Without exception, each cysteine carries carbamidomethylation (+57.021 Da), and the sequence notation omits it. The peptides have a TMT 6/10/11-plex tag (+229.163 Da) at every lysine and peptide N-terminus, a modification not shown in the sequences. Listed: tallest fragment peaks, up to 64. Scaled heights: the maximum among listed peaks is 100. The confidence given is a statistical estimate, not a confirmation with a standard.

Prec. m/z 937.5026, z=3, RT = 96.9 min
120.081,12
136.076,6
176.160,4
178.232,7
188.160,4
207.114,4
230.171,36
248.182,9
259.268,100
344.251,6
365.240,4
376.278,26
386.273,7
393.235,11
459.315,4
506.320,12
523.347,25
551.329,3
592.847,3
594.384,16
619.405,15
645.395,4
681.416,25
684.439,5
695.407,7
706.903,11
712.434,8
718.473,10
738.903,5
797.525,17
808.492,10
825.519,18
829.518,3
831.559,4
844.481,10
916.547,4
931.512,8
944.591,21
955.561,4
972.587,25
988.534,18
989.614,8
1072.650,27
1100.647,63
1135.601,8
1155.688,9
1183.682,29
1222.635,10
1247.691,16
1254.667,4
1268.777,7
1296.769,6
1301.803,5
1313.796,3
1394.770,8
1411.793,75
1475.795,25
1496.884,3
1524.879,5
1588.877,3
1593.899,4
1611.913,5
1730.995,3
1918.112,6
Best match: RPTGALFQM(ox)IDLSFGSYSAFK
Reliability: near certain
Alternatives: -
Mods: oxidation on M9
Formula: C124[13C]8H202N28[15N]2O35S
Calculated mass: 2809.4879 Da
Precursor error: -0.7 ppm
Intensity explained: 68%
Backbone bonds with an ion: 16 of 20
Protein: Probable superoxide dismutase [Fe] (sodF, O35023)
Position in protein: 166-186
Neutral mass: 2809.486 Da
Peak identities: 376.278 (y1) | 523.347 (y2) | 594.384 (y3) | 681.416 (y4) | 844.481 (y5) | 931.512 (y6) | 988.534 (y7) | 1135.601 (y8) | 1222.635 (y9) | 386.273 (b1) | 712.434 (b5) | 825.519 (b6) | 972.587 (b7) | 1100.647 (b8) | 1247.691 (b9) | 1475.795 (b11) | 1588.877 (b12) | 506.320 (y2-NH3) | 695.407 (b5-NH3) | 808.492 (b6-NH3) | 955.561 (b7-NH3) | 1183.682 (b9-CH4SO) | 1296.769 (b10-CH4SO) | 1411.793 (b11-CH4SO) | 1524.879 (b12-CH4SO) | 1611.913 (b13-CH4SO) | 684.439 (a5) | 797.525 (a6) | 944.591 (a7) | 1072.650 (a8) | 120.081 (immonium F) | 136.076 (immonium Y) | 230.171 (intact tag)
Probably co-isolated: YLLVINASNIDKDLAWM(ox)K, charge 3, m/z 937.54; its peaks: 619.405 (b3) | 718.473 (b4) | 831.559 (b5) | 1918.112 (b13)

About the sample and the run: The sample originates from Bacillus subtilis PY79. Sample details: strain: PY79; material: mature spores; extract: high pH reversed-phase peptide fraction; fraction: 8. Digestion protease: trypsin. The data come from Orbitrap Fusion.